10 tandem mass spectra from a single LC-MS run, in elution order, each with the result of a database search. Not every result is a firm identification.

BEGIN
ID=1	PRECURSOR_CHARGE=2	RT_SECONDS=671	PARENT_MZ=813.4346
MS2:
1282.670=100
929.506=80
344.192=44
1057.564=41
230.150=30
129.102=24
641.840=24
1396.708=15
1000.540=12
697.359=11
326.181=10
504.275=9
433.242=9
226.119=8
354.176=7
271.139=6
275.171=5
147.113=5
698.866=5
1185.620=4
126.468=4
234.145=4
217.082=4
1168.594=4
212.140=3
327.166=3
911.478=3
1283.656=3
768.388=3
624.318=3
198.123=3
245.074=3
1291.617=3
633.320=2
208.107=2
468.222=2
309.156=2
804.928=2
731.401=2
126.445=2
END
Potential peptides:
#1 TKNPQGAPTNLAGTGAK [0.99]
Interpreted peaks: 147.113 = y1, 275.171 = y3, 433.242 = y5, 504.275 = y6, 731.401 = y8, 929.506 = y10, 1000.540 = y11, 1057.564 = y12, 1185.620 = y13, 1282.670 = y14, 641.840 = y14^2, 1396.708 = y15, 698.866 = y15^2, 230.150 = b2, 344.192 = b3, 697.359 = b7, 129.102 = y1-H2O, 1168.594 = y13-NH3, 633.320 = y14-NH3^2, 212.140 = b2-H2O, 326.181 = b3-H2O, 327.166 = b3-NH3, 804.928 = prec-NH3^2, 198.123 = int(PQ-CO), 226.119 = int(PQ), 354.176 = int(PQGA)

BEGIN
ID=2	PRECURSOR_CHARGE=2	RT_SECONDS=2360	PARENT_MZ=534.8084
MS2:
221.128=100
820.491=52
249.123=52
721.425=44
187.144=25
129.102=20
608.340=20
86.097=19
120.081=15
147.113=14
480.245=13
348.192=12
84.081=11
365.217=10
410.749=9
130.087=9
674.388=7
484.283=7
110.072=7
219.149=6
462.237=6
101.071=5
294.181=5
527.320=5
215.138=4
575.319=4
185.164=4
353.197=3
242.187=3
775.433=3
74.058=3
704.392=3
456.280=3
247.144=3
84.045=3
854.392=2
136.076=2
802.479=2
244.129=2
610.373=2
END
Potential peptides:
#1 TFVLKDAFK [0.99]
Interpreted peaks: 147.113 = y1, 294.181 = y2, 365.217 = y3, 480.245 = y4, 608.340 = y5, 721.425 = y6, 820.491 = y7, 410.749 = y7^2, 484.283 = y8^2, 249.123 = b2, 348.192 = b3, 704.392 = b6, 775.433 = b7, 129.102 = y1-H2O, 130.087 = y1-NH3, 462.237 = y4-H2O, 802.479 = y7-H2O, 221.128 = a2, 219.149 = int(FV-CO), 242.187 = int(LK), 244.129 = int(KD), 247.144 = int(FV), 456.280 = int(VLKD), 84.081 = immonium K-NH3, 86.097 = immonium L/I, 120.081 = immonium F

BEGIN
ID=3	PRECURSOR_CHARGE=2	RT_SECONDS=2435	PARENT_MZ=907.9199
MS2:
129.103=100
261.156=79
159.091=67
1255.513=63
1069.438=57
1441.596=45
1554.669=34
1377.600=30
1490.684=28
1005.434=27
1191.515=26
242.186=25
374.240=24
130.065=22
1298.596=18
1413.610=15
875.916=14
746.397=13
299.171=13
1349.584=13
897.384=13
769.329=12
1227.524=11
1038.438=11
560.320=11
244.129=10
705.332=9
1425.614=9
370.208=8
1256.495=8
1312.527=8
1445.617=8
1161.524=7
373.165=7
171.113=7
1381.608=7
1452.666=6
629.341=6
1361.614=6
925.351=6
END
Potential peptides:
#1 VAQAM[Oxidation]HDQGDWWIKN [0.99]
Interpreted peaks: 261.156 = y2, 374.240 = y3, 560.320 = y4, 746.397 = y5, 1161.524 = y9, 1298.596 = y10, 1445.617 = y11, 171.113 = b2, 299.171 = b3, 370.208 = b4, 769.329 = b7, 897.384 = b8, 1069.438 = b10, 1255.513 = b11, 1441.596 = b12, 1554.669 = b13, 244.129 = y2-NH3, 1452.666 = y12-CH4SO, 705.332 = b7-CH4SO, 1005.434 = b10-CH4SO, 1191.515 = b11-CH4SO, 1377.600 = b12-CH4SO, 1490.684 = b13-CH4SO, 1227.524 = a11, 875.916 = prec-CH4SO^2, 242.186 = int(IK), 373.165 = int(WW), 159.091 = immonium W

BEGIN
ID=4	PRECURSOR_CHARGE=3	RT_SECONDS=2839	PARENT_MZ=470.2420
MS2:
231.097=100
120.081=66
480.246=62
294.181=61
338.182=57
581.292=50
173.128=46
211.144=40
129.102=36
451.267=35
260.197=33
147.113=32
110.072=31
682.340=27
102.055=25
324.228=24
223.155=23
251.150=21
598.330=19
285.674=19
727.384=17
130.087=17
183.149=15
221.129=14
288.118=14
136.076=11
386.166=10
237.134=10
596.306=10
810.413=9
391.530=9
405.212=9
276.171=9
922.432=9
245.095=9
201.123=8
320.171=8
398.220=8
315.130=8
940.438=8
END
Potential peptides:
#1 TFDPM[Oxidation]IQQVSVK [0.60]
Interpreted peaks: 147.113 = y1, 129.102 = y1-H2O, 130.087 = y1-NH3, 221.129 = a2, 120.081 = immonium F

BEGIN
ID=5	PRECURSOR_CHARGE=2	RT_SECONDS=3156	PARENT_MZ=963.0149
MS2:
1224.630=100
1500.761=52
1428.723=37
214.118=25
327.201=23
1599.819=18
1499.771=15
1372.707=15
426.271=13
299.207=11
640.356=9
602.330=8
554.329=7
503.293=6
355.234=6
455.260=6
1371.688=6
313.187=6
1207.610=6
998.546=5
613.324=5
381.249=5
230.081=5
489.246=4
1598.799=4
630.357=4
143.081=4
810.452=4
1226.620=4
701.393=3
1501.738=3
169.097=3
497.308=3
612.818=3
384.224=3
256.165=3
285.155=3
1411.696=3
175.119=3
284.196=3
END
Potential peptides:
#1 AAALVAGFPESTAVHTLNR [0.99]
Interpreted peaks: 175.119 = y1, 503.293 = y4, 640.356 = y5, 810.452 = y7, 998.546 = y9, 1224.630 = y11, 612.818 = y11^2, 1371.688 = y12, 1428.723 = y13, 1499.771 = y14, 143.081 = b2, 214.118 = b3, 327.201 = b4, 426.271 = b5, 497.308 = b6, 554.329 = b7, 701.393 = b8, 1207.610 = y11-NH3, 1411.696 = y13-NH3, 299.207 = a4, 256.165 = int(AAL), 284.196 = int(ALV), 355.234 = int(AALV)

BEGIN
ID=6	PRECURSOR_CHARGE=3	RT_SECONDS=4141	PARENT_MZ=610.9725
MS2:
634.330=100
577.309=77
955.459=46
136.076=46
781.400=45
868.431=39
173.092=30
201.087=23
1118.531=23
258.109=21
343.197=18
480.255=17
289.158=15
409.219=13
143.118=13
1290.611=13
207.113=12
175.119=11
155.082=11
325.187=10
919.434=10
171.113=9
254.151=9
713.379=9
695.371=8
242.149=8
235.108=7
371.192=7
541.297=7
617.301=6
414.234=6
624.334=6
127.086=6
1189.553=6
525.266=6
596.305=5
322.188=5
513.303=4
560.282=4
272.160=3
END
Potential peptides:
#1 AEGIAVTAYSSFGPASFR [0.99]
Interpreted peaks: 175.119 = y1, 322.188 = y2, 409.219 = y3, 480.255 = y4, 577.309 = y5, 289.158 = y5^2, 634.330 = y6, 781.400 = y7, 868.431 = y8, 955.459 = y9, 1118.531 = y10, 1189.553 = y11, 1290.611 = y12, 201.087 = b2, 258.109 = b3, 371.192 = b4, 541.297 = b6, 713.379 = b8, 560.282 = y5-NH3, 617.301 = y6-NH3, 624.334 = b7-H2O, 695.371 = b8-H2O, 173.092 = a2, 343.197 = a4, 513.303 = a6, 127.086 = int(GP-CO), 143.118 = int(GI-CO), 155.082 = int(GP), 171.113 = int(GI), 207.113 = int(AY-CO), 235.108 = int(AY), 242.149 = int(GIA), 254.151 = int(AVT-H2O), 272.160 = int(AVT), 136.076 = immonium Y

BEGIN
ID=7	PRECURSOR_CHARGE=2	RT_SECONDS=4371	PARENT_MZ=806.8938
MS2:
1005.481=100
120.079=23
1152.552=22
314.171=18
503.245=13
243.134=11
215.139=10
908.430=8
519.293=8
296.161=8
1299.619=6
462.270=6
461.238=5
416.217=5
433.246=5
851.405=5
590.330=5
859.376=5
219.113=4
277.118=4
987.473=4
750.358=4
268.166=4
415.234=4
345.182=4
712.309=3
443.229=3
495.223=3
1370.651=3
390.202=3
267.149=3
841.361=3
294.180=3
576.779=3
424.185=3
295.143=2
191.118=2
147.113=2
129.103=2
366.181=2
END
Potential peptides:
#1 ELAFFPGTC[Carbamidomethyl]AGPAFK [0.99]
Interpreted peaks: 147.113 = y1, 294.180 = y2, 462.270 = y4, 519.293 = y5, 590.330 = y6, 750.358 = y7, 851.405 = y8, 908.430 = y9, 1005.481 = y10, 503.245 = y10^2, 1152.552 = y11, 576.779 = y11^2, 1299.619 = y12, 1370.651 = y13, 243.134 = b2, 314.171 = b3, 461.238 = b4, 129.103 = y1-H2O, 987.473 = y10-H2O, 296.161 = b3-H2O, 443.229 = b4-H2O, 215.139 = a2, 433.246 = a4, 191.118 = int(AF-CO), 219.113 = int(AF), 267.149 = int(FF-CO), 295.143 = int(FF), 366.181 = int(AFF), 120.079 = immonium F

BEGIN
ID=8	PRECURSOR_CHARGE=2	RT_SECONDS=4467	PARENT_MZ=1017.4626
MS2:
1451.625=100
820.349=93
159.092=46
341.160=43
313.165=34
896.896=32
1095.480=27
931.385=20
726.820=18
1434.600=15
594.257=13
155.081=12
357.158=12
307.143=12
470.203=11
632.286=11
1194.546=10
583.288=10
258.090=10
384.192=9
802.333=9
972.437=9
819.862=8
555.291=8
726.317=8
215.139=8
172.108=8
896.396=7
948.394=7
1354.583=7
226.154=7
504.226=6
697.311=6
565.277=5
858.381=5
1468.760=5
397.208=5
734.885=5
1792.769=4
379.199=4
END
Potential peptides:
#1 ELPGWPC[Carbamidomethyl]VFQPEGTEC[Carbamidomethyl]K [0.99]
Interpreted peaks: 307.143 = y2, 594.257 = y5, 820.349 = y7, 1095.480 = y9, 1194.546 = y10, 1354.583 = y11, 1451.625 = y12, 726.317 = y12^2, 896.396 = y15^2, 397.208 = b4, 583.288 = b5, 802.333 = y7-H2O, 931.385 = y8-NH3, 1434.600 = y12-NH3, 379.199 = b4-H2O, 565.277 = b5-H2O, 215.139 = a2, 555.291 = a5, 155.081 = int(PG), 258.090 = int(PC[Carbamidomethyl]), 341.160 = int(PGW), 357.158 = int(PC[Carbamidomethyl]V), 504.226 = int(PC[Carbamidomethyl]VF), 632.286 = int(PC[Carbamidomethyl]VFQ), 697.311 = int(PGWPC[Carbamidomethyl]V), 159.092 = immonium W

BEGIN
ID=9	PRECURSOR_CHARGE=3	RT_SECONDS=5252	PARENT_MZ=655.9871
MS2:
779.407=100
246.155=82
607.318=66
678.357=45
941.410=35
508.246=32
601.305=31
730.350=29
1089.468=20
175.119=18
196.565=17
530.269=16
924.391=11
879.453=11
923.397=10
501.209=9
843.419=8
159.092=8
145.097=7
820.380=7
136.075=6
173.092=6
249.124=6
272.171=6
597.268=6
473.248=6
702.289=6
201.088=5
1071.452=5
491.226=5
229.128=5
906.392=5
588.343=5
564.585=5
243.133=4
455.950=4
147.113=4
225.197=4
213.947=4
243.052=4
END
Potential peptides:
#1 GPNGTWQAEFVTAVFDAR [0.90]
Interpreted peaks: 175.119 = y1, 246.155 = y2, 508.246 = y4, 607.318 = y5, 678.357 = y6, 779.407 = y7, 941.410 = b9, 229.128 = y2-NH3, 491.226 = y4-NH3, 923.397 = b9-H2O, 924.391 = b9-NH3, 1071.452 = b10-NH3, 145.097 = int(TA-CO), 173.092 = int(TA), 201.088 = int(AE), 159.092 = immonium W

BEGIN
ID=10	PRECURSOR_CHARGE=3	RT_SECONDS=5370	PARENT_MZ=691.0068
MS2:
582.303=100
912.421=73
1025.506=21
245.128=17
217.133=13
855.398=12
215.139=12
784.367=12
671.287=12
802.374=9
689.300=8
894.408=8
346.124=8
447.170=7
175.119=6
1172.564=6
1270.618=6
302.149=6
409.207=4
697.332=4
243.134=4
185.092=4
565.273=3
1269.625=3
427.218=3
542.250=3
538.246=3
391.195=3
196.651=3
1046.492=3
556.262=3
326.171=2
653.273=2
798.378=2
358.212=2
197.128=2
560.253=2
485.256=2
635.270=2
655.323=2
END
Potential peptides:
#1 ELTTEDIPFIGGTDPYFR [0.99]
Interpreted peaks: 175.119 = y1, 485.256 = y3, 582.303 = y4, 697.332 = y5, 798.378 = y6, 855.398 = y7, 912.421 = y8, 1025.506 = y9, 1172.564 = y10, 1269.625 = y11, 243.134 = b2, 689.300 = b6, 565.273 = y4-NH3, 894.408 = y8-H2O, 326.171 = b3-H2O, 427.218 = b4-H2O, 556.262 = b5-H2O, 671.287 = b6-H2O, 784.367 = b7-H2O, 215.139 = a2, 217.133 = int(PF-CO), 245.128 = int(PF), 346.124 = int(TED), 358.212 = int(IPF), 447.170 = int(TTED)

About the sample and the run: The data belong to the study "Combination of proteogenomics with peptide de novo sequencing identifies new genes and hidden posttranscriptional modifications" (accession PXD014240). Source organism: Sordaria macrospora. Experimental condition: strain: R19027 (wild type); genotype: wild type; genome: PRJNA391581; material: mycelium; time: 7 days; medium: BMM liquid medium; method: trypsin digestion, pH 8. Digest: trypsin.